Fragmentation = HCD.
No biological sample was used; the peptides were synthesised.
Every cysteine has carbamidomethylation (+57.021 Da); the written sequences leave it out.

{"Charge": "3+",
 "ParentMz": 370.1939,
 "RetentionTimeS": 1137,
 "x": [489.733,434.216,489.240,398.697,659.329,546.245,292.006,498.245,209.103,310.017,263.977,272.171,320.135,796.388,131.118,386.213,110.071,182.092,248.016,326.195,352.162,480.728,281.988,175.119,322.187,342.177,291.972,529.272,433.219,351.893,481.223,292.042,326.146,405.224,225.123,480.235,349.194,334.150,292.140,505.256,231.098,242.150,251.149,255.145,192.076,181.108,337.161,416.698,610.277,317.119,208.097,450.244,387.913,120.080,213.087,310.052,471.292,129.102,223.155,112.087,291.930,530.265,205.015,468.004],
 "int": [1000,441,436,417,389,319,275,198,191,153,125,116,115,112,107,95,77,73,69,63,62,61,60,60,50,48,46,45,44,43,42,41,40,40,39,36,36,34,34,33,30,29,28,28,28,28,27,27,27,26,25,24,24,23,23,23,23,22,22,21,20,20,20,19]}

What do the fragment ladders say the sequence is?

The precursor ion at m/z 370.1939 carries charge 3+, so its neutral mass is 1107.560 Da.

The y series is read from the C-terminus and starts from water plus a proton (19.018):
y1 175.119: +156.101 = R
y2 272.171: +97.052 = P
y3 386.213: +114.042 = N
y4 546.245: +160.032 = C(+57.02)
y5 659.329: +113.084 = L/I
y6 796.388: +137.059 = H
Mass difference, last y ion to MH+: 312.18 = a gap (residues unknown)

The b ions, taken from the N-terminus, build up from a proton (1.007):
b2 242.150: +241.143 = perhaps L/I + Q (order unknown)
b4 450.244: +208.094 = perhaps A + H (order unknown)

Given the precursor mass, the b ion at 242.150 and the y ion at 796.388 break bonds that are 71.04 apart: A

These steps get as far as [241.143]AHLCNPR, leaving the gaps open. L = Leu or Ile.

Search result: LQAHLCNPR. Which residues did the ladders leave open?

LQ accounts for the 241.143 gap (calc. 241.143).
Peptide mass: 1107.561 Da (calculated).

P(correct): 99%
Peaks accounted for: y1 (175.119), y2 (272.171), y3 (386.213), y4 (546.245), y5 (659.329), y6 (796.388), y6^2 (398.697), y7^2 (434.216), y8^2 (498.245), b2 (242.150), b4 (450.244), y2-NH3 (255.145), y8-NH3^2 (489.733), b2-NH3 (225.123), b4-NH3 (433.219), AH-CO internal (181.108), AH internal (209.103), HL-CO internal (223.155), HL internal (251.149), AHL internal (322.187), QAH internal (337.161), immonium H (110.071), immonium R-NH3 (112.087)